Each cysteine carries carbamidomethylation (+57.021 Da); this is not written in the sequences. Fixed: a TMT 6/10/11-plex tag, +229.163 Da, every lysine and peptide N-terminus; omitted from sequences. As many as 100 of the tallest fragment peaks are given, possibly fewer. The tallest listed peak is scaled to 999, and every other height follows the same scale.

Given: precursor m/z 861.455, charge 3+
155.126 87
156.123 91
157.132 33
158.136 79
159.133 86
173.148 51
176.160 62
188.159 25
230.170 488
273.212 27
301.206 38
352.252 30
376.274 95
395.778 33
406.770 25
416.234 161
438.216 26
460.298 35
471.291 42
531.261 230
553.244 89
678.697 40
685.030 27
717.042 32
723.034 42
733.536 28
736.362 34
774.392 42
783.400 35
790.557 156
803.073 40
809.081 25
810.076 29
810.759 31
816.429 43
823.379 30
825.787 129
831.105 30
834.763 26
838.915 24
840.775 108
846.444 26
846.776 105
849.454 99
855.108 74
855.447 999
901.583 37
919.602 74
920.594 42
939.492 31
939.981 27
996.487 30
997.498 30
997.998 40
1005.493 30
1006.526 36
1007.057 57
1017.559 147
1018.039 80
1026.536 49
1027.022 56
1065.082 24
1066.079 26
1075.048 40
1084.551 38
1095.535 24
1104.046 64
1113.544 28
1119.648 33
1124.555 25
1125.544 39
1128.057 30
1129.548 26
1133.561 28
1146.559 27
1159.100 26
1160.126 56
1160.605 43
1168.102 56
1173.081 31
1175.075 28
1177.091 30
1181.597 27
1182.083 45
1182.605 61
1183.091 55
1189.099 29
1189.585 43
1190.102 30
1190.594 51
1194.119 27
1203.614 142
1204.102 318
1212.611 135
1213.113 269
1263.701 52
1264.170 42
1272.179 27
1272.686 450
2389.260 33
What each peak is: 376.274 -> y1; 733.536 -> y2; 790.557 -> y3; 395.778 -> y3++; 919.602 -> y4; 460.298 -> y4++; 783.400 -> y9++; 1026.536 -> y11++; 301.206 -> b1; 416.234 -> b2; 531.261 -> b3; 1017.559 -> b5; 1104.046 -> b13++; 901.583 -> y4-H2O; 774.392 -> y9-H2O++; 838.915 -> y10-H2O++; 1018.039 -> y11-NH3++; 1075.048 -> y12-H2O++; 823.379 -> b10-H2O++; 1095.535 -> b13-NH3++; 273.212 -> a1; 855.447 -> parent-H2O+++; 230.170 -> intact tag
Candidates, best first:
1. ADDKETCFAEEGKK plus a potassium ion in place of a proton (+37.956 Da), site not determined, probability 0.90
Taxon: Homo sapiens; Precursor neutral mass: 2581.343 Da

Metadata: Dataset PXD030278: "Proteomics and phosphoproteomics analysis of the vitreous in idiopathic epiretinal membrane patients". Organism of origin: Homo sapiens. The study characterizes the vitreous proteome and phosphoproteome of patients with idiopathic epiretinal membrane, compared with patients with idiopathic macular hole as controls, to find fibrosis-related biomarkers and therapeutic targets. Samples were TMT-labelled and pooled, with parallel reaction monitoring used for verification. Sample details: material: vitreous humor. Digestion of the proteins employed trypsin. For these measurements the instrument was Orbitrap Exploris 480 and fragmentation was done by HCD.